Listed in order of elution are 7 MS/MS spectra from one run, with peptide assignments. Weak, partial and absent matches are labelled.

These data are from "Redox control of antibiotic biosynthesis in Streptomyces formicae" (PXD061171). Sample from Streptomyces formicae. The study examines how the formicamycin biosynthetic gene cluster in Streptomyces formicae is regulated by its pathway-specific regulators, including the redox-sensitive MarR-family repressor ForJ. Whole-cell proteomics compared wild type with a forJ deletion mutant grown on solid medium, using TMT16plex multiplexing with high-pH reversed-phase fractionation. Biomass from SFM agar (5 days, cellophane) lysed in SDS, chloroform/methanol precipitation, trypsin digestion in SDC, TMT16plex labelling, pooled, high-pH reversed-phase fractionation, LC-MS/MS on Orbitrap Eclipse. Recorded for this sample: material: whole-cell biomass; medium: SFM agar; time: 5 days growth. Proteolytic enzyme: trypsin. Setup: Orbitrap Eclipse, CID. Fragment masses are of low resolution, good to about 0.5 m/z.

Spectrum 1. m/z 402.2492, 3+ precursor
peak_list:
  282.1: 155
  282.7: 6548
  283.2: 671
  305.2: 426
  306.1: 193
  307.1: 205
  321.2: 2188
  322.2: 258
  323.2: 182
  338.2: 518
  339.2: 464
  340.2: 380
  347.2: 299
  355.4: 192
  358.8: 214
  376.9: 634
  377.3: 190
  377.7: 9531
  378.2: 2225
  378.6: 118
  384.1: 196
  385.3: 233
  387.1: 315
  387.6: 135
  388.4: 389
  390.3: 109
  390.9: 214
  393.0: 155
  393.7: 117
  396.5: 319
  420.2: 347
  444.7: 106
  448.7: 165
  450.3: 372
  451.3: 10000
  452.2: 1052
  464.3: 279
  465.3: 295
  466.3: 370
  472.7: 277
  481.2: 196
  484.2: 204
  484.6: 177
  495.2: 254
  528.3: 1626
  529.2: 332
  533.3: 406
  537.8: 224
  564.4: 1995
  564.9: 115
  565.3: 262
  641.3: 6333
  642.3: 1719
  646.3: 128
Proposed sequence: [Acetyl]-SRQLNIK[TMTpro] (75%)
Identified fragments: 451.3 y1; 564.4 y2; 282.7 y2++; 641.3 b5; 321.2 b5++; 377.7 b6++; 452.2 y1 isotope; 642.3 b5 isotope

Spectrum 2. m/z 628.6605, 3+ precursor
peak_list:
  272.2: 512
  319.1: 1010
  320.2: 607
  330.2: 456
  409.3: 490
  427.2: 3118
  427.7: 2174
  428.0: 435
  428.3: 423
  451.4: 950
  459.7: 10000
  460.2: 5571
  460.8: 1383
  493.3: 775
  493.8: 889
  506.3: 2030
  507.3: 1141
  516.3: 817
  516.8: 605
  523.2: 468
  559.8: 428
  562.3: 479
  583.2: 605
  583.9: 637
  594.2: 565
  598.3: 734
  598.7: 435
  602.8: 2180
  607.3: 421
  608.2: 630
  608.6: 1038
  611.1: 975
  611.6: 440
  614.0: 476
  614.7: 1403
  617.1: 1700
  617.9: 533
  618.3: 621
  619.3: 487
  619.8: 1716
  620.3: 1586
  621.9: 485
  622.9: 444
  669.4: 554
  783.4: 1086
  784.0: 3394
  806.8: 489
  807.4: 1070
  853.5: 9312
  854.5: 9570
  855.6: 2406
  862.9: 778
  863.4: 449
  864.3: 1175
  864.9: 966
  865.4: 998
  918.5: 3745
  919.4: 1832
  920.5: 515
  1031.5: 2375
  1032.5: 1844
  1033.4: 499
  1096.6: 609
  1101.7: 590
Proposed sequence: [TMTpro]-QEAGGNGLPSYPHPR (99%)
Identified fragments: 272.2 y2; 409.3 y3; 506.3 y4; 669.4 y5; 853.5 y7; 427.2 y7++; 562.3 b2; 918.5 b7; 459.7 b7++; 1031.5 b8; 516.3 b8++; 608.6 b10++; 807.4 b13++; 919.4 b7 isotope; 1032.5 b8 isotope

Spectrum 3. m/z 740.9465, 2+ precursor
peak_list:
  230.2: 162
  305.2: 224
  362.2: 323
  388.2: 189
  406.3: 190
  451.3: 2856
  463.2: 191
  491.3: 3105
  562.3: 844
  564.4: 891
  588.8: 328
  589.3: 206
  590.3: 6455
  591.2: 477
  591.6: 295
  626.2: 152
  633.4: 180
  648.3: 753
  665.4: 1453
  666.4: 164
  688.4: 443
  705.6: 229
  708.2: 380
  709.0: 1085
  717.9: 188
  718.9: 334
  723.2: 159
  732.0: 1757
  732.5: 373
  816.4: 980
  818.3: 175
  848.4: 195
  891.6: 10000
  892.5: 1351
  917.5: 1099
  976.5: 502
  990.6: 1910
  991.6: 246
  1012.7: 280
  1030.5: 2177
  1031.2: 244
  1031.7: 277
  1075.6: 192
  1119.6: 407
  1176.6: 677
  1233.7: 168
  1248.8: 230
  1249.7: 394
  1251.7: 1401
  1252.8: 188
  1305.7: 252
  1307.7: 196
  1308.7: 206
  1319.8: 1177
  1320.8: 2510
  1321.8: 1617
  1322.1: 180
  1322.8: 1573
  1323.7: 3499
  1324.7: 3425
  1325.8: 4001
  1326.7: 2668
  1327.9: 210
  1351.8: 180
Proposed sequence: [TMTpro]-GEVPETLK[TMTpro] (99%)
Identified fragments: 451.3 y1; 564.4 y2; 665.4 y3; 891.6 y5; 990.6 y6; 1119.6 y7; 362.2 b1; 491.3 b2; 590.3 b3; 816.4 b5; 917.5 b6; 1030.5 b7; 648.3 y3-NH3; 1012.7 b7-H2O; 562.3 a3; 732.0 prec-H2O++; 591.2 b3 isotope; 666.4 y3 isotope; 892.5 y5 isotope; 991.6 y6 isotope

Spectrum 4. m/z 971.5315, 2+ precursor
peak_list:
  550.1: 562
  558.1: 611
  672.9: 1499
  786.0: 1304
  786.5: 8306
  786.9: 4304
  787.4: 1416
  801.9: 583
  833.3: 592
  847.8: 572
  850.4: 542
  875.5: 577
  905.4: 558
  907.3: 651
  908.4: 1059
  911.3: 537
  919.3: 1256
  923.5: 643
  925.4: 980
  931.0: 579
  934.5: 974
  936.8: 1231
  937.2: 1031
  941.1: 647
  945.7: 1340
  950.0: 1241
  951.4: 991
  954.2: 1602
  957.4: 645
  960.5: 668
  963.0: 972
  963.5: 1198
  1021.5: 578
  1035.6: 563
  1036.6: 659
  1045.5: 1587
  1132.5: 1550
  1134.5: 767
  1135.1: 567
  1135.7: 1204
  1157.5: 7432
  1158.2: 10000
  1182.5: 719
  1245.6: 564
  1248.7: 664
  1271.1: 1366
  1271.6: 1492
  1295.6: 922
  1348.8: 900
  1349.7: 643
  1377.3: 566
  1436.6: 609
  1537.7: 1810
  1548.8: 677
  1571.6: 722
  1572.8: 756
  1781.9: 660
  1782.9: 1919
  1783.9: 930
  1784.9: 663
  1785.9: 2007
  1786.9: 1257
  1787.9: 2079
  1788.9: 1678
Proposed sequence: [TMTpro]-TTSTINLGAALAEYGR (90%)
Identified fragments: 850.4 y8; 907.3 y9; 1134.5 y11; 1348.8 y13; 1035.6 b7; 833.3 y8-NH3; 905.4 b6-NH3; 1135.7 a9; 963.5 prec-NH3++; 1349.7 y13 isotope

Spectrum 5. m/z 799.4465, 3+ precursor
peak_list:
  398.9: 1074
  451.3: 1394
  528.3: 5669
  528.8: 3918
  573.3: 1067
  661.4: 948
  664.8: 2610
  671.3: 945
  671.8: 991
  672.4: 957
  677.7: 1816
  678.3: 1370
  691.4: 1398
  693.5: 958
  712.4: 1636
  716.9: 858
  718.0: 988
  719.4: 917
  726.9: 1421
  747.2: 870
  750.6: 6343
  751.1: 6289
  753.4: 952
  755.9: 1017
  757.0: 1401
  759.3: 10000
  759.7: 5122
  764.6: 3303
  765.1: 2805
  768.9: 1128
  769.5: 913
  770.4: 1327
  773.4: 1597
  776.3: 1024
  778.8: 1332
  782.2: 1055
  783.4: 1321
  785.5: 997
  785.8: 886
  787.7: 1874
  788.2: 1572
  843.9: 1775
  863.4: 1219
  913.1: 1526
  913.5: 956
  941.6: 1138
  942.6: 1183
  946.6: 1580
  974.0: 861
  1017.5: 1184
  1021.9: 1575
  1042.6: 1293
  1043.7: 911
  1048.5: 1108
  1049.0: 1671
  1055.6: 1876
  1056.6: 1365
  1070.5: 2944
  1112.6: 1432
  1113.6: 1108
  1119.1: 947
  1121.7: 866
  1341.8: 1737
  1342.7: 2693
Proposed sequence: [TMTpro]-VGHAGTLDPMATGVLVLGVER (90%)
Identified fragments: 573.3 y5; 672.4 y6; 941.6 y9; 1042.6 y10; 1341.8 y13; 671.3 y13++; 1055.6 b8; 528.3 b8++; 757.0 b13++; 863.4 b15++; 785.5 y7 or y15++; 1043.7 y10 isotope; 1056.6 b8 isotope

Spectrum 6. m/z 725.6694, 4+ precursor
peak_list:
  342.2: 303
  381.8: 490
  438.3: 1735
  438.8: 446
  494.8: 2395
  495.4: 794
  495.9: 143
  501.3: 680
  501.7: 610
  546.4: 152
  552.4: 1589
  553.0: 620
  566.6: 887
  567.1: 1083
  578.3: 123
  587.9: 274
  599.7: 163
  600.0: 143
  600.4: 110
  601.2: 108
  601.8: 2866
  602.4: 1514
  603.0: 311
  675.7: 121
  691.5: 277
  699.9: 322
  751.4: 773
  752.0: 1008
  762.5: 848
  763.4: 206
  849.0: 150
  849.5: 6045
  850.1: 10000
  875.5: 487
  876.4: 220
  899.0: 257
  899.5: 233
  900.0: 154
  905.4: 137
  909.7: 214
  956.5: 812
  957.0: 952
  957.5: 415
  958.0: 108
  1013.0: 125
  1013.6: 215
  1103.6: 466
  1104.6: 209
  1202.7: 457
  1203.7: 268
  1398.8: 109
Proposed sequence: [TMTpro]-SGELALLDVPVPGC[Carbamidomethyl]K[TMTpro]PDGVLVR (90%)
Identified fragments: 751.4 y11++; 849.5 y13++; 567.1 y13+++; 899.0 y14++; 957.0 y15++; 578.3 b3; 691.5 b4; 762.5 b5; 875.5 b6; 438.3 b6++; 494.8 b7++; 1103.6 b8; 552.4 b8++; 1202.7 b9; 601.8 b9++; 1398.8 b11; 699.9 b11++; 763.4 b5 isotope; 876.4 b6 isotope; 1104.6 b8 isotope; 1203.7 b9 isotope

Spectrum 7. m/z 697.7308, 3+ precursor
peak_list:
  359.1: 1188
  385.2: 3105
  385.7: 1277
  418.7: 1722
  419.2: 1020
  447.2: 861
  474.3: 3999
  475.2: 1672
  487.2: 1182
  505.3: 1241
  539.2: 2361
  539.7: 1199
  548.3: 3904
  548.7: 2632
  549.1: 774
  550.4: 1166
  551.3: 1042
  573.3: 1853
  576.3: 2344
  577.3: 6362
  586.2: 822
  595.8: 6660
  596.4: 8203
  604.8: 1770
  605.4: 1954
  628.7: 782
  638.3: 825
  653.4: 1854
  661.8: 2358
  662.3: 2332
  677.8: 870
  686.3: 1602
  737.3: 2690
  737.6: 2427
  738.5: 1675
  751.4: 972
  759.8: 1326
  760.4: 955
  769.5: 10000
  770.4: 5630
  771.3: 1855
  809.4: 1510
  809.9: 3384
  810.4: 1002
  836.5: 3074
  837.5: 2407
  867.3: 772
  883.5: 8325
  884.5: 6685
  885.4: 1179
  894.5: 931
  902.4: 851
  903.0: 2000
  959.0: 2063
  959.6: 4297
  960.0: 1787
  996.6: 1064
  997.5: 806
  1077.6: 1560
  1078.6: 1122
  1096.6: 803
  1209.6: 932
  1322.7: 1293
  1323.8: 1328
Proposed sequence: [TMTpro]-LYGVVGDSLNPVVDAIR (99%)
Identified fragments: 359.1 y3; 474.3 y4; 573.3 y5; 769.5 y7; 385.2 y7++; 883.5 y8; 996.6 y9; 628.7 y12++; 677.8 y13++; 638.3 b3; 737.6 b4; 836.5 b5; 548.3 b8++; 604.8 b9++; 1322.7 b10; 661.8 b10++; 809.9 b13++; 867.3 b14++; 902.4 b15++; 959.0 b16++; 1077.6 b8-H2O; 595.8 b9-H2O++; 475.2 y4 isotope; 770.4 y7 isotope; 997.5 y9 isotope; 1078.6 b8-H2O isotope; 1323.8 b10 isotope